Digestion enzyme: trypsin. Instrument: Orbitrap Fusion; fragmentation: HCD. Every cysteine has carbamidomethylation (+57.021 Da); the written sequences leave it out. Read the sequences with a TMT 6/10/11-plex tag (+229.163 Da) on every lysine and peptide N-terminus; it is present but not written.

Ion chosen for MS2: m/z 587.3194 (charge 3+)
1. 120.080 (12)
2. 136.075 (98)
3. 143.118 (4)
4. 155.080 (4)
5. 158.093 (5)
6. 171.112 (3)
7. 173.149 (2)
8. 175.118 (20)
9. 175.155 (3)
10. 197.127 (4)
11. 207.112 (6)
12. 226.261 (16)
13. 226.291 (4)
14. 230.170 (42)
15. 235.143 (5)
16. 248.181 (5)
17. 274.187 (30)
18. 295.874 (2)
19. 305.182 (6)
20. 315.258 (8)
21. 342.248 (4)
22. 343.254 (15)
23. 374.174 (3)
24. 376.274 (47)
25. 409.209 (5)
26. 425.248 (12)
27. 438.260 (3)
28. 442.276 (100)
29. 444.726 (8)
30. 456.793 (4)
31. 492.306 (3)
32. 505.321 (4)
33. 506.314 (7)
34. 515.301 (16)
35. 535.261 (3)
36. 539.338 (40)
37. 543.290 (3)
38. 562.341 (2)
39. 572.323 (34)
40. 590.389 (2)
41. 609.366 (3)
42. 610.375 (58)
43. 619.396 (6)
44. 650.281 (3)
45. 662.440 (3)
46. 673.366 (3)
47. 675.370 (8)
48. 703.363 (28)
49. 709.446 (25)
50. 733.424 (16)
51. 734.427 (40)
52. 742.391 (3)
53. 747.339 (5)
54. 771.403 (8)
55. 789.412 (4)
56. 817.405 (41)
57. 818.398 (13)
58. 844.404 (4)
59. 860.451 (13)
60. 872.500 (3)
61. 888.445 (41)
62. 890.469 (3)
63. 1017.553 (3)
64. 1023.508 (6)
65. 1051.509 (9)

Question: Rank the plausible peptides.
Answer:
1) IGDGMNAYVAYK, almost certain

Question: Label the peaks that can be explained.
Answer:
m/z 376.27: y1
m/z 539.34: y2
m/z 610.38: y3
m/z 709.45: y4
m/z 872.50: y5
m/z 343.25: b1
m/z 515.30: b3
m/z 572.32: b4
m/z 703.36: b5
m/z 817.41: b6
m/z 888.45: b7
m/z 1051.51: b8
m/z 315.26: a1
m/z 675.37: a5
m/z 789.41: a6
m/z 860.45: a7
m/z 1023.51: a8
m/z 143.12: int(VA-CO)
m/z 171.11: int(VA)
m/z 136.08: Imm-Y
m/z 230.17: whole tag